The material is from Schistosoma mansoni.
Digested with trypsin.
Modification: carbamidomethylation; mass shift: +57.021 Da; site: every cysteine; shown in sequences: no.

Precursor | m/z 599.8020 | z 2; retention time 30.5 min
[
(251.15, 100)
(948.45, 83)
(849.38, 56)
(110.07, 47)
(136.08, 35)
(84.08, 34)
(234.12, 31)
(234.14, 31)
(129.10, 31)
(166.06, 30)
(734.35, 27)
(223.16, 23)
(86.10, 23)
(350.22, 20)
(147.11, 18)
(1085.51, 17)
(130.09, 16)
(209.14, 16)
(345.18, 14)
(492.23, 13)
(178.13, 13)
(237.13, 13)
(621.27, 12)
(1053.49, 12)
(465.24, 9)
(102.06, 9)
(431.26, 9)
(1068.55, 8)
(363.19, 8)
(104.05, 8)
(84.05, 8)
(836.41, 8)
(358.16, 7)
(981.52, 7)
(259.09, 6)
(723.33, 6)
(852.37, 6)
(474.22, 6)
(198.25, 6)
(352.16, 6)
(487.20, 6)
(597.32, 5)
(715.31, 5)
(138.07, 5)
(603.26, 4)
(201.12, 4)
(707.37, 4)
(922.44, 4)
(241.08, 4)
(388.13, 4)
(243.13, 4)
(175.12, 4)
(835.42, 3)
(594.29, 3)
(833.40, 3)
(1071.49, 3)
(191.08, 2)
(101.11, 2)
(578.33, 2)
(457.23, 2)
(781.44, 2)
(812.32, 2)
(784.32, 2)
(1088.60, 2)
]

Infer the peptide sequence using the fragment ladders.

In neutral form, the 2+ precursor at m/z 599.8020 has a mass of 1197.589 Da.

y ladder from the C-terminus, baseline water + proton = 19.018:
y1 147.11: +128.09 = K
y2 234.14: +87.03 = S
y3 363.19: +129.05 = E
y4 492.23: +129.04 = E
y5 621.27: +129.04 = E
y6 734.35: +113.08 = L/I
y7 849.38: +115.03 = D
y8 948.45: +99.07 = V
y9 1085.51: +137.06 = H
MH+ minus the last y ion: 113.09 = L/I

b ladder, starting at 1.007 for a proton, read from the N-terminus:
b2 251.15: +250.14 = a gap that could be H + L/I
b3 350.22: +99.07 = V
b4 465.24: +115.02 = D
b5 578.33: +113.09 = L/I
b6 707.37: +129.04 = E
b7 836.41: +129.04 = E
MH+ less water exceeds the last b ion by 344.18, corresponding to an unresolved gap

We match the spectrum to LHVDIEEESK, calculated mass 1197.588 Da. The ladders do not distinguish L from I.

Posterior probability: 99%
Labelled peaks: E-H2O immonium 84.05; K-NH3 immonium 84.08; L/I immonium 86.10; K immonium 101.11; E immonium 102.06; H immonium 110.07; y_1-H2O 129.10; y_1-NH3 130.09; y_1 147.11; internal HV-CO 209.14; a_2 223.16; y_2 234.14; internal HV 237.13; internal EE-H2O 241.08; internal IE 243.13; b_2 251.15; internal EE 259.09; y_3-H2O 345.18; b_3 350.22; internal HVD 352.16; internal DIE 358.16; y_3 363.19; internal EEE 388.13; internal VDIE 457.23; b_4 465.24; y_4-H2O 474.22; internal DIEE 487.20; y_4 492.23; b_5 578.33; y_5-H2O 603.26; y_5 621.27; b_6 707.37; y_6 734.35; b_7 836.41; y_7 849.38; y_8 948.45; y_9 1085.51